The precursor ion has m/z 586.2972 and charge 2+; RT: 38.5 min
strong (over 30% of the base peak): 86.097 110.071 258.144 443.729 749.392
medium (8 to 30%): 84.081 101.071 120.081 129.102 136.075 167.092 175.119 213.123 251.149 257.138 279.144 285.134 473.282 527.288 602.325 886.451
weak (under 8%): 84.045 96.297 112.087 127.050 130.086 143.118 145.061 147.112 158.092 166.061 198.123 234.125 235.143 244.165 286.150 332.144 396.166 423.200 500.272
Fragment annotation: 175.119 = y1 +R | 473.282 = y4 +GLQ | 602.325 = y5 +E | 749.392 = y6 +F | 886.451 = y7 +H | 443.729 = y7 2+ | 500.272 = y8 2+ +I | 423.200 = b3 +(cam)-DIH | 158.092 = y1-NH3 | 286.150 = y2-NH3 | 145.061 = a1 | 258.144 = a2 | 251.149 = internal-IH | 257.138 = internal-HF-CO | 285.134 = internal-HF | 84.045 = imm. E-H2O | 86.097 = imm. L/I | 101.071 = imm. Q | 110.071 = imm. H | 112.087 = imm. R-NH3 | 120.081 = imm. F
Top candidate: (cam)-DIHFEGLQR, probability 70% / D(cam)IHFEGLQR, probability 20%
Precursor neutral mass: 1170.580 Da

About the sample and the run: The sample comes from Escherichia coli. Protease used: trypsin. Recorded with HCD fragmentation (instrument: Q Exactive).